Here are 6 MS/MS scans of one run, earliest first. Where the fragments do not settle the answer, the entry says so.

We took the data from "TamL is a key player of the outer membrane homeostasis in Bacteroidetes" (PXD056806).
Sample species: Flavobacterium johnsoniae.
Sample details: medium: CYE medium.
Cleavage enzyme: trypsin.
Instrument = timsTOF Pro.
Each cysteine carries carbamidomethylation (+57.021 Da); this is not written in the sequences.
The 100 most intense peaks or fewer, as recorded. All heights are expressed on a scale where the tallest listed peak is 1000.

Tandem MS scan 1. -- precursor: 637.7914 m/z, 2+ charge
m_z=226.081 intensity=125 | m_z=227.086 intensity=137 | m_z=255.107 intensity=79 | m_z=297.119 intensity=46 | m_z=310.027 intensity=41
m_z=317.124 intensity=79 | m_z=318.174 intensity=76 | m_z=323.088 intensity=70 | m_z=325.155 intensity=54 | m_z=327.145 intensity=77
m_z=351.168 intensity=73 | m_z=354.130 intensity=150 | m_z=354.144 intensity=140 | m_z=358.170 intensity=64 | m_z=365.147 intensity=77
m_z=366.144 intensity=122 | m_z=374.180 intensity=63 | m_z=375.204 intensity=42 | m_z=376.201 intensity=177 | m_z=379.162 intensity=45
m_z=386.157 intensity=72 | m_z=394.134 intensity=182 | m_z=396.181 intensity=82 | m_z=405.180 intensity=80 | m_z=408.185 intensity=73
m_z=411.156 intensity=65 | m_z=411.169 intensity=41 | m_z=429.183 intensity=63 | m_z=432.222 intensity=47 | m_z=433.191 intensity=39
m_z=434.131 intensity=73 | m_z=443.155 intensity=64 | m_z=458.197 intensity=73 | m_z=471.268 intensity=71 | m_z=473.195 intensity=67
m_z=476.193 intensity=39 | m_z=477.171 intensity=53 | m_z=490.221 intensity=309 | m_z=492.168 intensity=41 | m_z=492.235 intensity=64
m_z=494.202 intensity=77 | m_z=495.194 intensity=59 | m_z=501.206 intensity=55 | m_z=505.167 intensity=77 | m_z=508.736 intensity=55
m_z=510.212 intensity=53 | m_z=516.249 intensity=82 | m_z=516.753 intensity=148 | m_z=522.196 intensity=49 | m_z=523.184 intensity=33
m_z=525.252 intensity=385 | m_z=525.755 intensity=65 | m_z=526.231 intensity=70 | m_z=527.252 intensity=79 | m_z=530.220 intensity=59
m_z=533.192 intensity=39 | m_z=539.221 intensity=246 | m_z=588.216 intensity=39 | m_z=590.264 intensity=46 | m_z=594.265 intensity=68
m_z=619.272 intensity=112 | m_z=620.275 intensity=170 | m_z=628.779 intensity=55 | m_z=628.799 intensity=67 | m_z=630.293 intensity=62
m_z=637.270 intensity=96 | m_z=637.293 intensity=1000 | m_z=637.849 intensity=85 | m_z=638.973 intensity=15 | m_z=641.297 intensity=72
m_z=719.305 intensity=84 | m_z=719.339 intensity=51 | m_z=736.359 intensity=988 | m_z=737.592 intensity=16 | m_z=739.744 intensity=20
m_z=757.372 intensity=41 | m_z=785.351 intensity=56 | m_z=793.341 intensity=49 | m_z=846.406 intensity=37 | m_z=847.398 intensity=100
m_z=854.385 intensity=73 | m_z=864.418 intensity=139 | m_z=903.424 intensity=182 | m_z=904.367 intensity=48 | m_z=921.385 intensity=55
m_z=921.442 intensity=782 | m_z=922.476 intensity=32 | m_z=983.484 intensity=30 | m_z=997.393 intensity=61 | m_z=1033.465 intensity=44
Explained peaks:
ion	m/z
y3	318.174
y4	375.204
y5	490.221
y7	736.359
y8	864.418
y9	921.442
y10^2+	525.252
b3	226.081
b4	354.144
b5	411.156
b6	539.221
b8	785.351
y4-NH3	358.170
y5-NH3	473.195
y6-H2O	619.272
y7-NH3	719.339
y8-H2O	846.406
y8-NH3	847.398
y9-H2O	903.424
y10-H2O^2+	516.249
b5-NH3	394.134
b6-NH3	522.196
b7-H2O	620.275
b11-NH3	997.393
p-H2O^2+	628.779
int GQVF	432.222
y10^2+ iso1	525.755
Best candidate: N[-17.0265]GAQGQVFDGGNK [70%]

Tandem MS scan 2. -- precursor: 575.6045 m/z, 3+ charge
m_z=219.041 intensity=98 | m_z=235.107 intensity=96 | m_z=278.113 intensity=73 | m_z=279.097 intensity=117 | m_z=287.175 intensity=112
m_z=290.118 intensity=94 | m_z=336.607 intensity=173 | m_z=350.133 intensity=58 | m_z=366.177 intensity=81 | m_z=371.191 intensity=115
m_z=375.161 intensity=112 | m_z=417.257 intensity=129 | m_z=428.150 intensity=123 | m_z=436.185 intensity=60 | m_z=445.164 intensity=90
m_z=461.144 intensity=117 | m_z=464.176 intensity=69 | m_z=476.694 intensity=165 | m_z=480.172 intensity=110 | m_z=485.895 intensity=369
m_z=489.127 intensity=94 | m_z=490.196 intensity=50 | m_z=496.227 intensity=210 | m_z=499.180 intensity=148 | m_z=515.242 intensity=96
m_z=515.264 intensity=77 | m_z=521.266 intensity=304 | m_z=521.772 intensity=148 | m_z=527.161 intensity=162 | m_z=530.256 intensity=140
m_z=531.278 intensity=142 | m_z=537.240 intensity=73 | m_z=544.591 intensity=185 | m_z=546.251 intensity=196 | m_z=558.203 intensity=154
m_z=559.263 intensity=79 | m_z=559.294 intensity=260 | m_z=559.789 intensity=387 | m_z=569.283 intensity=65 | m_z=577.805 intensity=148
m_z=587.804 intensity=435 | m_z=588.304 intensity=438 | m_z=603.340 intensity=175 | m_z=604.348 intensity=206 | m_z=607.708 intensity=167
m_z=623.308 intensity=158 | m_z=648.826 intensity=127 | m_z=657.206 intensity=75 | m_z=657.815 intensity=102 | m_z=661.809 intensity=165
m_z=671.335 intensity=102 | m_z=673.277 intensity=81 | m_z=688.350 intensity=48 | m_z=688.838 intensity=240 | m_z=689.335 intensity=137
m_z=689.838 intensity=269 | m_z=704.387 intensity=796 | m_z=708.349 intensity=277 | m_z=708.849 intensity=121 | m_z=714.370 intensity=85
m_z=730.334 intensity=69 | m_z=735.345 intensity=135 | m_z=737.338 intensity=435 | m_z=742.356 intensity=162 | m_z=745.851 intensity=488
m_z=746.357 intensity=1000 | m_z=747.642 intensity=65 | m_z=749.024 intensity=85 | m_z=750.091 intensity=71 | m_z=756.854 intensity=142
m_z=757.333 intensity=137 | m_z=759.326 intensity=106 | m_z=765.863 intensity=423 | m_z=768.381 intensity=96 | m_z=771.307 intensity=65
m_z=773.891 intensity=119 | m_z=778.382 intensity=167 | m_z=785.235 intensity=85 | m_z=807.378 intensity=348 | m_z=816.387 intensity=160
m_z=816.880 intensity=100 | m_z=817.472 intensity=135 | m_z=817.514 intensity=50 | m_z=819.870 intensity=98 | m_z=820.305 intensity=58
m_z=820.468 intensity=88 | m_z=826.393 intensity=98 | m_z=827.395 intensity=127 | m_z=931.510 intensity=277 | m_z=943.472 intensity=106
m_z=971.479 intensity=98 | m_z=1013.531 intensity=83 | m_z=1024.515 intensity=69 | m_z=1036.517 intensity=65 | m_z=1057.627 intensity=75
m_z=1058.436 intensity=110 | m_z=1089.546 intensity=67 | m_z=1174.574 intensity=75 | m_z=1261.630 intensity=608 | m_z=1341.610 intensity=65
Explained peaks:
ion	m/z
y3	417.257
y4	603.340
y5	704.387
y6	817.472
y7	931.510
y9^2+	559.294
y10	1174.574
y10^2+	587.804
y11	1261.630
y12^2+	688.838
y13^2+	745.851
y14^2+	827.395
b2	235.107
b4	464.176
y13-NH3^2+	737.338
a4	436.185
int YNN[+0.9840]S	480.172
int NITW	515.264
y10^2+ iso1	588.304
y12^2+ iso1	689.335
Best candidate: AYNN[+0.9840]SGGENITWNRK [60%]; else AYN[+0.9840]NSGGENITWNRK [40%]
The fragments leave the site open.

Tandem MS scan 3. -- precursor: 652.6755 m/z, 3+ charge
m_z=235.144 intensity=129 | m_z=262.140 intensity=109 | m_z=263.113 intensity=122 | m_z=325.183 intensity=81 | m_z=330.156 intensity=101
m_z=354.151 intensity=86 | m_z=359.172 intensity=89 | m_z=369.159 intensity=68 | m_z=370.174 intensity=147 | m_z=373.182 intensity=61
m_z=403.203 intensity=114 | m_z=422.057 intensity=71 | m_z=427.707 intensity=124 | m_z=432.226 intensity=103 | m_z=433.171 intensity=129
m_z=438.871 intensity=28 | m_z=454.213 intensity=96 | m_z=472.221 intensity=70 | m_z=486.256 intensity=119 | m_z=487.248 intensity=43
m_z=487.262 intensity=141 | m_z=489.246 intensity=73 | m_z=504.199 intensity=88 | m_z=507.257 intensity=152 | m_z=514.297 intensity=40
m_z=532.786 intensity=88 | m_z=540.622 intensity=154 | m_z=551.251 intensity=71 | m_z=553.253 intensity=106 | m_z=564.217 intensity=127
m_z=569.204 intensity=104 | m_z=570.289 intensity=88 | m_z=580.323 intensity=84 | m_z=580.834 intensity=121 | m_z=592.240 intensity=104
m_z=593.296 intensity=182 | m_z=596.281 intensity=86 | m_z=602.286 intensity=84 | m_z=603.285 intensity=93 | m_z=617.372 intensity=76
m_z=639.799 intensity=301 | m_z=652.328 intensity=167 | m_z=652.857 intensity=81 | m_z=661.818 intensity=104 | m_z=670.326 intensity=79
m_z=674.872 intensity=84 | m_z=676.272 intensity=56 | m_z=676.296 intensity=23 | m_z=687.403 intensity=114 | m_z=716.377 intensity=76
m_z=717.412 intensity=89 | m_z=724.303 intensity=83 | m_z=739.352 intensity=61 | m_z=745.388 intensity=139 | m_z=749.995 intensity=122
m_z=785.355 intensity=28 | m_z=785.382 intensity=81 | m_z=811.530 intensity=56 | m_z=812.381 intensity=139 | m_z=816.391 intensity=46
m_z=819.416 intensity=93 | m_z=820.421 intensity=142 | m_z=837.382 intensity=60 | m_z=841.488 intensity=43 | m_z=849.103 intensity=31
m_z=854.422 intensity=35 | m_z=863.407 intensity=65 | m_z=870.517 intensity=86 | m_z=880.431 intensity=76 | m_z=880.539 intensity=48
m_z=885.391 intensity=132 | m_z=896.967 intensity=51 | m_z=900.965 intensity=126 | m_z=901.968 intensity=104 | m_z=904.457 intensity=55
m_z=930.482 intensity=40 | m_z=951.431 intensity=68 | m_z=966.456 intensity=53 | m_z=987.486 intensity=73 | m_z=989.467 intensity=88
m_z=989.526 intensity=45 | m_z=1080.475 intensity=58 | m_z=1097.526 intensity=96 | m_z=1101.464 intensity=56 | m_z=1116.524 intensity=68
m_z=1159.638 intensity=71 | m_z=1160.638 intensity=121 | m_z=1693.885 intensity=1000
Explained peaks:
ion	m/z
y2	262.140
y6	717.412
y9	989.526
y11	1159.638
y11^2+	580.323
y17	1693.885
y18^2+	896.967
b9	854.422
y9-H2O^2+	486.256
a2	235.144
Best candidate: YVGSGFSVGLQGSVN[+0.9840]KIDK [25%]; else YVGSGFSVGLQ[+0.9840]GSVNKIDK [25%]
The fragments leave the site open.

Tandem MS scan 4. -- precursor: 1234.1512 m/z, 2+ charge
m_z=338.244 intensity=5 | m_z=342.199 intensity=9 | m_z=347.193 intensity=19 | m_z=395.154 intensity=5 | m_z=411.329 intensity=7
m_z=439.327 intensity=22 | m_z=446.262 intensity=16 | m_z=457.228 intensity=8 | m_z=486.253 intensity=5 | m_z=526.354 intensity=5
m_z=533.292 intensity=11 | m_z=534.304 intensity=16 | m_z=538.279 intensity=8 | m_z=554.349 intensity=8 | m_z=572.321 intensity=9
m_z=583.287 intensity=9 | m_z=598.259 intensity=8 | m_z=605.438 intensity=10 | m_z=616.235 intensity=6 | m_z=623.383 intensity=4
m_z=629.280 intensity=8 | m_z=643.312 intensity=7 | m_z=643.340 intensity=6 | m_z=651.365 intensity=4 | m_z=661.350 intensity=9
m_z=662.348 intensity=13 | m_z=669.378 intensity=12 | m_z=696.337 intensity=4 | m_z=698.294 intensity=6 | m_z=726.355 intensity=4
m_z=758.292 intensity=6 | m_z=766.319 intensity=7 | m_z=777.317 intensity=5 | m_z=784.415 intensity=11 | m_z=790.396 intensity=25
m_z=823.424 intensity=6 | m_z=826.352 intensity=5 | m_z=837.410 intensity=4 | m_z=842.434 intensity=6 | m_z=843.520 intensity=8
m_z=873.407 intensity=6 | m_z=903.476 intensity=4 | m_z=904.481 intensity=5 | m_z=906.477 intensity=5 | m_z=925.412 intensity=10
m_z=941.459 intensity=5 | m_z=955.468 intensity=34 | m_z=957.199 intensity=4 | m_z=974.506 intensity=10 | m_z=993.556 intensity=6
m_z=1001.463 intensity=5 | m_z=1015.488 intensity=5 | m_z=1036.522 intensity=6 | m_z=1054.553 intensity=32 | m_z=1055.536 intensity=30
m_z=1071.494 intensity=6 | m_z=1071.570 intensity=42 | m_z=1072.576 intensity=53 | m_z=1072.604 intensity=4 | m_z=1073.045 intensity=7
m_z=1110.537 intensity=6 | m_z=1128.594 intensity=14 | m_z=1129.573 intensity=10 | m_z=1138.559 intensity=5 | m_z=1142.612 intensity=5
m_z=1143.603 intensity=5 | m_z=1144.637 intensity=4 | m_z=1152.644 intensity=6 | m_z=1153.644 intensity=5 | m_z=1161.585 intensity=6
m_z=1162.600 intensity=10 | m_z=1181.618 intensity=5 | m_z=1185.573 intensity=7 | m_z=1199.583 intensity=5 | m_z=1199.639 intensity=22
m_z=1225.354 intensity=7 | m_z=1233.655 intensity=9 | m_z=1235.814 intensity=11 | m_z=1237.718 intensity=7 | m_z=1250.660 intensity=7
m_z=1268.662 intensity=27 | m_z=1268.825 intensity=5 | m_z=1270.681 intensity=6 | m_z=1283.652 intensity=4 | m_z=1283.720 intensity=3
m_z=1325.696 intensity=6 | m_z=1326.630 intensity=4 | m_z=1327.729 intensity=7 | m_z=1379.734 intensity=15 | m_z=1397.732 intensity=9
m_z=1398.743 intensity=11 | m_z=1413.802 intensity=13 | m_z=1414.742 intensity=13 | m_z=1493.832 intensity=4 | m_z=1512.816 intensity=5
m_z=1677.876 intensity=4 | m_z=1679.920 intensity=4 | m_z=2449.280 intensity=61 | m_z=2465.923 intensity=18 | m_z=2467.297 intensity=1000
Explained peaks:
ion	m/z
y3	347.193
y4	446.262
y5	533.292
y7	661.350
y8	790.396
y9	903.476
y10	974.506
y11	1071.570
y12	1142.612
y13	1199.639
y16	1512.816
b4	439.327
b5	554.349
b6	669.378
b7	784.415
b9	955.468
b10	1054.553
b12	1268.662
b13	1325.696
b17	1677.876
y7-H2O	643.340
y13-H2O	1181.618
b6-H2O	651.365
b8-H2O	823.424
b10-H2O	1036.522
b11-NH3	1138.559
b12-H2O	1250.660
b14-NH3	1379.734
p	2467.297
y9 iso1	904.481
y11 iso1	1072.576
Best candidate: VLLLDDN[+0.9840]GNVTLGAPAIEGASVEAK [85%]

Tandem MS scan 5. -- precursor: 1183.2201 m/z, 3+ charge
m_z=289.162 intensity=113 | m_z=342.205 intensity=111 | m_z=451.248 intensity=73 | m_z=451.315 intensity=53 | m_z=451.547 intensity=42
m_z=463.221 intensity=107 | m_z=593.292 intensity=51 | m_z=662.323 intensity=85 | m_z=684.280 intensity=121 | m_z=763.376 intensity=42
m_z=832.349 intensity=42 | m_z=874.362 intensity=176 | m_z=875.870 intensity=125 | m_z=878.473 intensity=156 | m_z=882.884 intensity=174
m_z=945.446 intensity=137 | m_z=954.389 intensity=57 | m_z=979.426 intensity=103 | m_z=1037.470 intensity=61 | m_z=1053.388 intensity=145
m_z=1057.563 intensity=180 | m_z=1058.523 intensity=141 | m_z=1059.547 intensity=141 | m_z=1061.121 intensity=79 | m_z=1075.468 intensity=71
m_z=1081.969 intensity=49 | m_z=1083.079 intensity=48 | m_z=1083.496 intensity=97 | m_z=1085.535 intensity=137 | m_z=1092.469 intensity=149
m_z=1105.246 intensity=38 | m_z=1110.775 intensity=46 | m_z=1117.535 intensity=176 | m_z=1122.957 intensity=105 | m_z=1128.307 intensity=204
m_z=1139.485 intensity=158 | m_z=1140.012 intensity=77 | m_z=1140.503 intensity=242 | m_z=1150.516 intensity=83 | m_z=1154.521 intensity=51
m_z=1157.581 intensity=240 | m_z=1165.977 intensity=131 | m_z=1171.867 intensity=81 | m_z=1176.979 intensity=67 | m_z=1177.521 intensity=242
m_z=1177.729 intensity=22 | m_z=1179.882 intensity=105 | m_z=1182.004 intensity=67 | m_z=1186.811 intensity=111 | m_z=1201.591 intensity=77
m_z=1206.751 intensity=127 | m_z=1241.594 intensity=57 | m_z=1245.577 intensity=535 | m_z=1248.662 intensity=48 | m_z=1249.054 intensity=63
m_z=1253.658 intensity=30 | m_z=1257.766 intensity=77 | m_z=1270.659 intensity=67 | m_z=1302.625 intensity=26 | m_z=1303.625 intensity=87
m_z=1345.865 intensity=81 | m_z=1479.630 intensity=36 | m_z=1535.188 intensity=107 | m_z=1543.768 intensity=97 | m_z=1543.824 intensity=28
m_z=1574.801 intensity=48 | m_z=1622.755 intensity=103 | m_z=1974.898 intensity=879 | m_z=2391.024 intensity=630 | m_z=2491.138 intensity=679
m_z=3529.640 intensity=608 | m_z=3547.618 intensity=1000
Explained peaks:
ion	m/z
y3	289.162
y5	463.221
y7	662.323
y8	763.376
y12	1150.516
y15	1479.630
y18^2+	882.884
y20	1974.898
y22^2+	1081.969
y23^2+	1139.485
y24	2391.024
y25^2+	1245.577
b8	832.349
b9	945.446
b10	1058.523
b11	1157.581
b12	1270.659
y18-NH3^2+	874.362
y20-NH3^2+	979.426
b7-NH3	684.280
b12-NH3	1253.658
p-NH3^3+	1177.521
p	3547.618
Best candidate: AIGQ[+0.9840]SNEMLIVIDGMPINNGNNTNDGTTAQSSGGR [45%]; else AIGQSN[+0.9840]EMLIVIDGMPINNGNNTNDGTTAQSSGGR [40%]
The fragments leave the site open.

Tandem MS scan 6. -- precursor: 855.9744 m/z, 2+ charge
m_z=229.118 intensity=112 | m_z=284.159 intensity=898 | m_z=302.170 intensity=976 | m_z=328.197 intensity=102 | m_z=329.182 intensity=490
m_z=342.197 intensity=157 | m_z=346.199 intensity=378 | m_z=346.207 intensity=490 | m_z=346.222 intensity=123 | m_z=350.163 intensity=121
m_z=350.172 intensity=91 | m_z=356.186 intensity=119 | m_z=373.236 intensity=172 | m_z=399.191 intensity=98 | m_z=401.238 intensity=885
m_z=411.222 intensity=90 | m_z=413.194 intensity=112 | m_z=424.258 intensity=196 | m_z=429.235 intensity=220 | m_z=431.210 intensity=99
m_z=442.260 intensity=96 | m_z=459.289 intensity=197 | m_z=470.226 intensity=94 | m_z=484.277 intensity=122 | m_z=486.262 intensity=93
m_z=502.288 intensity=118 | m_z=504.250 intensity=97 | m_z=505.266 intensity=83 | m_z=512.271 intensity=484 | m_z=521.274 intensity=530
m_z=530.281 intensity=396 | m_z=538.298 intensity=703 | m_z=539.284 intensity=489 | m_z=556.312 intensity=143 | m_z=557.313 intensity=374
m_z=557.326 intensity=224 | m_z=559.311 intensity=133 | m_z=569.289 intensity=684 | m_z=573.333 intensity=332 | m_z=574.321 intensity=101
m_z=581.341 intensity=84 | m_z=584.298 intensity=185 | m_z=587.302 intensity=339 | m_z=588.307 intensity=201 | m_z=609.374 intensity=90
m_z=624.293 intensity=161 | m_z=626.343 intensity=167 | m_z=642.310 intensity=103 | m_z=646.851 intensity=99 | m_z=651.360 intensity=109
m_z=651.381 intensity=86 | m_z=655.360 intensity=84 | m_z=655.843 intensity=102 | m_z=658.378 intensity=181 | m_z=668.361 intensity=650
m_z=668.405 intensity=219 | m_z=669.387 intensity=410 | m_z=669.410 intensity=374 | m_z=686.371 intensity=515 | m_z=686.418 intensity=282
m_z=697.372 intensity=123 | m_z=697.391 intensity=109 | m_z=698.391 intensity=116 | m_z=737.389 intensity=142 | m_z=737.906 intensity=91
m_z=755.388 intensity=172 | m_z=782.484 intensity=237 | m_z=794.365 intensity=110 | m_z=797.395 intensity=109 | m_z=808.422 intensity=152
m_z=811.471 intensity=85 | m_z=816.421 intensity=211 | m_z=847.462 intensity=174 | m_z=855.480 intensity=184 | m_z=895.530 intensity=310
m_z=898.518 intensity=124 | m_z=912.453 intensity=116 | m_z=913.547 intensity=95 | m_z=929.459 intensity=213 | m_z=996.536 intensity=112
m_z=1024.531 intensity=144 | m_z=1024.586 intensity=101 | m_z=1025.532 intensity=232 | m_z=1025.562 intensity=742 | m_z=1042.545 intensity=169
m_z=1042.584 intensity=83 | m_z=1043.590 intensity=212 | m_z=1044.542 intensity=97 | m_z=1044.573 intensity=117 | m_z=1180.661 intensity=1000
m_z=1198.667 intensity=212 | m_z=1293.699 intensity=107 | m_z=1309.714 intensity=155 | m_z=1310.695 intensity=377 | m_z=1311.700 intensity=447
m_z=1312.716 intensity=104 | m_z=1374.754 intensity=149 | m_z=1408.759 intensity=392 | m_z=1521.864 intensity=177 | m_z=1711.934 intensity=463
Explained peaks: no ion series assigned
Best candidate: not identified